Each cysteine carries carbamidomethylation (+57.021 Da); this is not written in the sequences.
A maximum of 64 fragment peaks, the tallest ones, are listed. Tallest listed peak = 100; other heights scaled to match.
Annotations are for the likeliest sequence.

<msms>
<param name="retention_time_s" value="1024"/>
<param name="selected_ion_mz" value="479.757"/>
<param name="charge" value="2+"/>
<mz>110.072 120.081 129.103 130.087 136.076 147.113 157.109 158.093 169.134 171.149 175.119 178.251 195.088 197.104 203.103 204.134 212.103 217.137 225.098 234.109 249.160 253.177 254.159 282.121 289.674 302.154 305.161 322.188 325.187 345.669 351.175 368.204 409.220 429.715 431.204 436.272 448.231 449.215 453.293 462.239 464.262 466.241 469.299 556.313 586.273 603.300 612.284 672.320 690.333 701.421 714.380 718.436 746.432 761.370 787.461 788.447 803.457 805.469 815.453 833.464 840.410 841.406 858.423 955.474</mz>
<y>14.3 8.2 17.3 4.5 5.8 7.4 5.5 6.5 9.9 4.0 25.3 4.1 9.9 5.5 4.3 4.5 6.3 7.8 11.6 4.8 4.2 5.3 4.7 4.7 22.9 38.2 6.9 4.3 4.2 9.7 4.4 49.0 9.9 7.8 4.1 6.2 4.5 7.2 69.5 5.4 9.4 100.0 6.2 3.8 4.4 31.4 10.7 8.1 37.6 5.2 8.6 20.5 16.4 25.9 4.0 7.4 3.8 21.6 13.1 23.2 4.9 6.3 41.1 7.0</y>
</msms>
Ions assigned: 147.113 = y1 +K; 556.313 = y5; 714.380 = y7 +AS; 129.103 = y1-H2O; 130.087 = y1-NH3; 217.137 = a2
Best hit: LMASPTNPK
ID confidence: 0.45
Runners-up: IMASPTNPK (0.45)
I/L variants: identical fragment masses.
Precursor neutral mass: 957.499 Da
Likely also present: RPNLPPASHGSFR/3 at m/z 479.26, with 175.119 = y1; 254.159 = b2; 322.188 = y2; 368.204 = b3; 409.220 = y3; 466.241 = y4; 603.300 = y5; 690.333 = y6; 746.432 = b7; 761.370 = y7; 833.464 = b8; 858.423 = y8; 955.474 = y9

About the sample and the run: Origin (species): Moorella thermoacetica ATCC 39073. Protease used: trypsin. Which instrument and fragmentation? Orbitrap Fusion Lumos and HCD.